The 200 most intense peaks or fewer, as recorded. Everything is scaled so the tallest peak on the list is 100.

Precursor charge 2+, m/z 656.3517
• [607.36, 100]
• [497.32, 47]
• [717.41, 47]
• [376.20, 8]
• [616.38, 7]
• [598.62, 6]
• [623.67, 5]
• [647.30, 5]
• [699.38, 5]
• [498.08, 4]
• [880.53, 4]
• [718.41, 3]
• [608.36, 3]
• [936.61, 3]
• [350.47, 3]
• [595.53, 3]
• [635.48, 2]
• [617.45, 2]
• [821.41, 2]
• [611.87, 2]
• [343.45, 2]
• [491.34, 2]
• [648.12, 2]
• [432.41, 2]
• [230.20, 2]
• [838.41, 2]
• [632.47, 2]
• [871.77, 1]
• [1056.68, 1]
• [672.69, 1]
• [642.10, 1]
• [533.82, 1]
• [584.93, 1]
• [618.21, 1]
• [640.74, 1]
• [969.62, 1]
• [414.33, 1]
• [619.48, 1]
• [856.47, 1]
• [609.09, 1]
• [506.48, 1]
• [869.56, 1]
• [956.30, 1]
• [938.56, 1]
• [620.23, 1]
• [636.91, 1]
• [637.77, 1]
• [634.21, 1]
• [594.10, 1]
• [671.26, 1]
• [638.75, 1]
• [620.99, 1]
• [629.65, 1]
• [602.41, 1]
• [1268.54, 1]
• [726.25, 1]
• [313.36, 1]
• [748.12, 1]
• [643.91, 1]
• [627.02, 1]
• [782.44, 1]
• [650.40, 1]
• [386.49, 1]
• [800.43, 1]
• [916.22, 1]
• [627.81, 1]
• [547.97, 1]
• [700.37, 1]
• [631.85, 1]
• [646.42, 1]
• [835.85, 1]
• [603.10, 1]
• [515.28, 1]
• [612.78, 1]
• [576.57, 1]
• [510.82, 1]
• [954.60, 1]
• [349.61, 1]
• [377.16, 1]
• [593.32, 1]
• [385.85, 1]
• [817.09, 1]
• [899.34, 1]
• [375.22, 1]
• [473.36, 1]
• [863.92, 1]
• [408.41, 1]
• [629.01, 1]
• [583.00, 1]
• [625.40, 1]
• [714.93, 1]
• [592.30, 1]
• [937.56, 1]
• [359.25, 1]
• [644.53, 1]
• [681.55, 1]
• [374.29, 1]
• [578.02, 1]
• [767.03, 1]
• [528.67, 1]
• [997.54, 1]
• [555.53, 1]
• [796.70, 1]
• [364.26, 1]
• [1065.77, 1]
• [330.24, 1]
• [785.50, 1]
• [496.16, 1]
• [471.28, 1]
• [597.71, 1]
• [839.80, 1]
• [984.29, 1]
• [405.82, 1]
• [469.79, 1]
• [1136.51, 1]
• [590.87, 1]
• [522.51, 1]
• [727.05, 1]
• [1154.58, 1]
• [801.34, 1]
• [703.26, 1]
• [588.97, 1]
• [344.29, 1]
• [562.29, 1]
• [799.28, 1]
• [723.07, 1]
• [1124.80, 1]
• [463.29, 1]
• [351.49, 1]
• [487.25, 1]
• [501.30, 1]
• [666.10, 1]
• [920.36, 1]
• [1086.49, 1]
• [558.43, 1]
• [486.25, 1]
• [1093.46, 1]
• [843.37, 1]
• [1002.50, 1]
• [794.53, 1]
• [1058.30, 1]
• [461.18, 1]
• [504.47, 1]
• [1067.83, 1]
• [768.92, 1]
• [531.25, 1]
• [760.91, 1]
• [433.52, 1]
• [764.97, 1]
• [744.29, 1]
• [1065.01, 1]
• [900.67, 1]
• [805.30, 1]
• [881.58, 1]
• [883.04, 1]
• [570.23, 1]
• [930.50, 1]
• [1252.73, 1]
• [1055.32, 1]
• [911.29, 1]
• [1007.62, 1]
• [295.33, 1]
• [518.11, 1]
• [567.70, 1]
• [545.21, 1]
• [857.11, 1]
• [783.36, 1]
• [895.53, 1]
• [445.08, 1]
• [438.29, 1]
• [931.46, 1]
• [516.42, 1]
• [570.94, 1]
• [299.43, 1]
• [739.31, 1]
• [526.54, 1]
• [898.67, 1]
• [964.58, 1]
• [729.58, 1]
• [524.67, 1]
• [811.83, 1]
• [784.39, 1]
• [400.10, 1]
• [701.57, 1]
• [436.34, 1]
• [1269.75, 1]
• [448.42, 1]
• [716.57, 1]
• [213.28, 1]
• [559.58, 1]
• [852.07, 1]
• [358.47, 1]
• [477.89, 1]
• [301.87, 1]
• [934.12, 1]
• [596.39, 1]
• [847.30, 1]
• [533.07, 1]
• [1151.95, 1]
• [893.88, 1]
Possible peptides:
- (+229.16)-LAT(+79.97)PEDK(+229.16) 98%
Theoretical neutral mass: 1310.6889 Da; Precursor mass error: -0.0 ppm; Matched intensity: 65%; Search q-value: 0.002; Observed mass: 1310.689 Da; Order not fixed by the main ion series: L1-T3, P4-D6
Explained peaks: 376.20 (y1), 717.41 (y4), 595.53 (b3), 936.61 (b6), 699.38 (y4-H2O), 350.47 (y4-H2O++), 880.53 (y5-H2O), 497.32 (b3-H3PO4), 607.36 (parent-H3PO4++), 647.30 (parent-H2O++), 377.16 (y1 isotope), 596.39 (b3 isotope), 700.37 (y4-H2O isotope), 718.41 (y4 isotope), 881.58 (y5-H2O isotope), 937.56 (b6 isotope)

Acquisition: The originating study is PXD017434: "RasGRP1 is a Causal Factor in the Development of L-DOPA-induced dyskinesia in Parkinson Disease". Sampled organism(s): Mus musculus. Recorded for this sample: material: striatum; treatment: L-DOPA; extract: phosphopeptide enrichment (Fe-NTA). The digestion used trypsin. Data were collected with CID fragmentation on Orbitrap Fusion. Expect fragment mass errors of up to 0.5 m/z.